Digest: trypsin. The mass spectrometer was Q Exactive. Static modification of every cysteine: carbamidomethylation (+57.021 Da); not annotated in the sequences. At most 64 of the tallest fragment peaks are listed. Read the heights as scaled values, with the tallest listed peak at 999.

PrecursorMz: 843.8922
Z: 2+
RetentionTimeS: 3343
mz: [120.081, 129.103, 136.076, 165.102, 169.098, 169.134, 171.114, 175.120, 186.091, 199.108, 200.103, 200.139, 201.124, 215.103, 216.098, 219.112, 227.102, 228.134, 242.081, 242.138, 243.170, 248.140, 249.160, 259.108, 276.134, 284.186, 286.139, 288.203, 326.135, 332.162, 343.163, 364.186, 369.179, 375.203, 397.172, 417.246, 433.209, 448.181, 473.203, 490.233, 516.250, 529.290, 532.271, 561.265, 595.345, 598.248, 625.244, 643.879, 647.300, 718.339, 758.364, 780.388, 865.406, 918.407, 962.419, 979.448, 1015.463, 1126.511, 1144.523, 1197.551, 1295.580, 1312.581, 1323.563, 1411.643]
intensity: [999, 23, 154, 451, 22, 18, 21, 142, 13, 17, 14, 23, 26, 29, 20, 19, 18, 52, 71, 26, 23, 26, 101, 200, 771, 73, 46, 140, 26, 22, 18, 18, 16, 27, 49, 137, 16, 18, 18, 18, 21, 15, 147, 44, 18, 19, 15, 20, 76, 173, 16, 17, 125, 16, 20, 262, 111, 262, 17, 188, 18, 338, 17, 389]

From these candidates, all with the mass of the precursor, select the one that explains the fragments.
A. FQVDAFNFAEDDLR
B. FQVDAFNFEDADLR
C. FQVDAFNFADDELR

C

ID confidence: near certain
What each peak is: 120.08 (F immonium), 175.12 (y1), 200.14 (int(QV-CO)), 215.10 (int(VD)), 219.11 (int(AF)), 228.13 (int(QV)), 248.14 (a2), 259.11 (b2-NH3), 276.13 (b2), 286.14 (int(VDA)), 288.20 (y2), 343.16 (int(QVD)), 375.20 (b3), 417.25 (y3), 433.21 (y7++), 448.18 (int(DAFN)), 473.20 (b4-NH3), 490.23 (b4), 532.27 (y4), 561.27 (b5), 647.30 (y5), 718.34 (y6), 865.41 (y7), 962.42 (y8-NH3), 979.45 (y8), 1126.51 (y9), 1197.55 (y10), 1312.58 (y11), 1411.64 (y12)